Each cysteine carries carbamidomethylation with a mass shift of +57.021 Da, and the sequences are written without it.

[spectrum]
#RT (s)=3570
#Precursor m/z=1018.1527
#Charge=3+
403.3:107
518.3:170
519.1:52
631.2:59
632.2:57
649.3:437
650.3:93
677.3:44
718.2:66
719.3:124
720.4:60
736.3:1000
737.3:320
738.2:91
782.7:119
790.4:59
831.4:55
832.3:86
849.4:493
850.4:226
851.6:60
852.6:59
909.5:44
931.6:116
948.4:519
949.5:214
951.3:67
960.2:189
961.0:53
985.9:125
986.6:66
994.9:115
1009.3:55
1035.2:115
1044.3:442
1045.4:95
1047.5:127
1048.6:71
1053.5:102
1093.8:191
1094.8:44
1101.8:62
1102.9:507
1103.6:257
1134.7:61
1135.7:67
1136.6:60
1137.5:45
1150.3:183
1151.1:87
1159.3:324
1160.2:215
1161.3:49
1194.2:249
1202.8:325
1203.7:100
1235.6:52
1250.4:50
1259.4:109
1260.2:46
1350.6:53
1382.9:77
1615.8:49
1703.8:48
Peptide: ALYEAELSQMQTHISDTSVVLSMDNNR
Confidence: secure, 98%
PTMs: none; Elemental formula: C127H206N36O47S2; Monoisotopic mass: 3051.4277 Da; Error: +2.8 ppm; Intensity explained: 66%; Bonds covered: 15 of 26; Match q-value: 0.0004; From protein: Keratin, type II cytoskeletal 6A (Krt6a, P50446); Location: 289-315; Protein's organism: Mus musculus; Neutral mass: 3051.436 Da; Residues whose order the peaks leave open: A1-E6, S8-M10, Q11-I14, N26-R27
Fragment assignments:
736.3,y6
948.4,y8
1102.9,b20^2+
849.4,y7
649.3,y5
1202.8,b22^2+
1159.3,b21^2+
737.3,y6 isotope
850.4,y7 isotope
949.5,y8 isotope
1093.8,b20-H2O^2+
960.2,b17^2+
1150.3,b21-H2O^2+
518.3,y4
1047.5,y9
719.3,y6-NH3 or y13^2+
403.3,y3
650.3,y5 isotope
832.3,y7-NH3
1382.9,b25^2+
1048.6,y9 isotope
1134.7,y10
1136.6,b10
790.4,b7
831.4,y7-H2O
1350.6,y12
1235.6,y11
519.1,y4 isotope
1615.8,b14
1137.5,b10 isotope
677.3,b6
909.5,b16^2+

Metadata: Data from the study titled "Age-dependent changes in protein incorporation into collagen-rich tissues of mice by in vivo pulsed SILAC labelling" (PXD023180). The sample analysed here came from Mus musculus. Conditions of this sample: treatment: pulsed SILAC heavy lysine diet. enzyme=trypsin. Fragmentation = CID. Expect fragment mass errors of up to 0.5 m/z.